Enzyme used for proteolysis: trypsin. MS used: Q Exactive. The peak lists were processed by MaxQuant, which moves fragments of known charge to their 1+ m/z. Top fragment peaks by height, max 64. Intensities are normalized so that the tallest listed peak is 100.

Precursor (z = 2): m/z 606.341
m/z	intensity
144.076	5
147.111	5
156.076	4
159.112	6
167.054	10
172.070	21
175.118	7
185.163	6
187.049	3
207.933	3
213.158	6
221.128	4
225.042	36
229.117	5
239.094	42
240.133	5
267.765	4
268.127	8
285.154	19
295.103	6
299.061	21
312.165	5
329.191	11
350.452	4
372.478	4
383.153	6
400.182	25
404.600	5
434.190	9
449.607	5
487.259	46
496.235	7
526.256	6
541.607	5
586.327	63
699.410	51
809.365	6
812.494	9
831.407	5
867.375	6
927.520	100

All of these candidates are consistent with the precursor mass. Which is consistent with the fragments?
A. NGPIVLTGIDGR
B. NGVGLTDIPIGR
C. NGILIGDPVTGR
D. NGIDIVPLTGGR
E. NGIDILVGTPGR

(E)
A count of matched b and y ions gives 2 for A, 2 for B, 4 for C, 7 for D and 10 for E.

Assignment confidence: near certain, 99%
Assignments: 175.118 (y1) | 329.191 (y3) | 487.259 (y5) | 586.327 (y6) | 699.410 (y7) | 812.494 (y8) | 927.520 (y9) | 172.070 (b2) | 285.154 (b3) | 400.182 (b4) | 312.165 (y3-NH3) | 268.127 (b3-NH3) | 383.153 (b4-NH3) | 496.235 (b5-NH3) | 144.076 (a2) | 185.163 (internal LV-CO) | 213.158 (internal LV) | 229.117 (internal ID)